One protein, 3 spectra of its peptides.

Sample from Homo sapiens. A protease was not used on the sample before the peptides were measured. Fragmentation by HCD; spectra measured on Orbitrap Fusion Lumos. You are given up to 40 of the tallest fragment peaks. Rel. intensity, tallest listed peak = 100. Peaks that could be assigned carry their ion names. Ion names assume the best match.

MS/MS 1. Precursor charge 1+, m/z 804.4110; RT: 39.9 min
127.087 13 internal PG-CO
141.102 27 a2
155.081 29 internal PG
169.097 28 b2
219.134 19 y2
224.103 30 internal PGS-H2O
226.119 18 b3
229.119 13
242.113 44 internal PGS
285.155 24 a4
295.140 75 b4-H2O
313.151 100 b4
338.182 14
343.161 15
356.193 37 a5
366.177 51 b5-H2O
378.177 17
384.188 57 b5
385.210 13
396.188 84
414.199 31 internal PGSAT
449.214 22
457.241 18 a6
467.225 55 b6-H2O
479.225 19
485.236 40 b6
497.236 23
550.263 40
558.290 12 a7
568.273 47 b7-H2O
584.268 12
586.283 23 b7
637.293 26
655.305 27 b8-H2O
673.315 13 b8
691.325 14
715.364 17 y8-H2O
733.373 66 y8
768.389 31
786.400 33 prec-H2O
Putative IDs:
* APGSATTSL - very strong

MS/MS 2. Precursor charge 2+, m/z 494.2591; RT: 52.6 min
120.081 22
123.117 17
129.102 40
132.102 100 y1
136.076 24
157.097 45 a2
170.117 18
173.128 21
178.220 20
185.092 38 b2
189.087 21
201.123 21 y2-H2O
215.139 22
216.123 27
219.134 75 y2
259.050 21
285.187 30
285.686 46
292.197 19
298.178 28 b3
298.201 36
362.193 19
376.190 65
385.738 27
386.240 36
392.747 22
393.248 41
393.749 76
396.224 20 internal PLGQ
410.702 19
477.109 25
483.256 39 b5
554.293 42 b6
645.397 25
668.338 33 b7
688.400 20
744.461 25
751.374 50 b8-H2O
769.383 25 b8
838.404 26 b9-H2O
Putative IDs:
* SPLGQANTSL - very strong

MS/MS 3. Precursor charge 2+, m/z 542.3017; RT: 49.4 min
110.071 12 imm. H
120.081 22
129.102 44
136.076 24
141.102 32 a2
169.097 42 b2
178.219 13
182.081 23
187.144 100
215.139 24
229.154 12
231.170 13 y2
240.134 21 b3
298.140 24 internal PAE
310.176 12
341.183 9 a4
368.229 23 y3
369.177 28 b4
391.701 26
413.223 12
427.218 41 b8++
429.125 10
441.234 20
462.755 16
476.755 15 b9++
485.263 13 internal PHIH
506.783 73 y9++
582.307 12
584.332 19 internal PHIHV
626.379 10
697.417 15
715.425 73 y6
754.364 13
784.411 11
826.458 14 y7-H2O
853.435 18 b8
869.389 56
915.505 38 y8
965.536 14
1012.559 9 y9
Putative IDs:
* APAEPHIHVL - very strong

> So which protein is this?
Sialoadhesin (SIGLEC1, Q9BZZ2).